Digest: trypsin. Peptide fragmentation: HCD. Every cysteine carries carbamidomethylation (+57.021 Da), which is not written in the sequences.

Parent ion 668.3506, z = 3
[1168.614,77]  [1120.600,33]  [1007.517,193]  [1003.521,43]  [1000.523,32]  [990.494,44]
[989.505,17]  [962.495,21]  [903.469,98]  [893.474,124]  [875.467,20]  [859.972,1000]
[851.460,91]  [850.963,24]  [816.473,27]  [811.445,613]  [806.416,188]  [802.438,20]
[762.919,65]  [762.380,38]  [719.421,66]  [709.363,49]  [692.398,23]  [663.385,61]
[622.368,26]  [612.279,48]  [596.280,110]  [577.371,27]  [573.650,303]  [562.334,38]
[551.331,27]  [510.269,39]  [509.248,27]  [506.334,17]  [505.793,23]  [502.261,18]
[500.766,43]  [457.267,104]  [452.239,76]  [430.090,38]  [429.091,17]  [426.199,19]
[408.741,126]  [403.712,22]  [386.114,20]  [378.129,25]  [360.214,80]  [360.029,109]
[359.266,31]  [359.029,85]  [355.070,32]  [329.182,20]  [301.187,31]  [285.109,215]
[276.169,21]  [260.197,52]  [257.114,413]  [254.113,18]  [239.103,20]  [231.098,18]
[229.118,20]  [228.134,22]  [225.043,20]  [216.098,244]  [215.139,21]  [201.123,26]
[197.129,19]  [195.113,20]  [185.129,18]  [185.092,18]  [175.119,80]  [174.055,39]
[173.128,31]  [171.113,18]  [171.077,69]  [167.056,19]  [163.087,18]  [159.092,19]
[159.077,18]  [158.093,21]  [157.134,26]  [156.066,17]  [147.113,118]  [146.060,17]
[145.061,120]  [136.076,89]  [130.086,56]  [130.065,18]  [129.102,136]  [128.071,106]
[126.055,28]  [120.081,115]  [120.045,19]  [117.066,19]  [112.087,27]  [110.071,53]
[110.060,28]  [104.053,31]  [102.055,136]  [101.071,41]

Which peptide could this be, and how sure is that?
(+26.02)-EEPPSLRPAPPPISGGGYR (very likely, 85%) / something else (long shot, 15%)

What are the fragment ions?
102.055	imm. E
112.087	imm. R-17
117.066	internal SG-28
128.071	a1
136.076	imm. Y
145.061	internal SG
156.066	b1
158.093	y1-17
173.128	internal SL-28
175.119	y1
185.092	internal PS
195.113	internal PP
201.123	internal SL
257.114	a2
285.109	b2
403.712	y8^2
452.239	y9^2
500.766	y10^2
502.261	b9^2
509.248	y5
551.331	internal PPSLR
573.650	y17^3
596.280	y6
622.368	internal PSLRPA
709.363	y7
762.919	y15^2
802.438	y16-18^2
806.416	y8
811.445	y16^2
850.963	y17-18^2
851.460	y17-17^2
859.972	y17^2
903.469	y9
1000.523	y10
1003.521	b9
1168.614	y12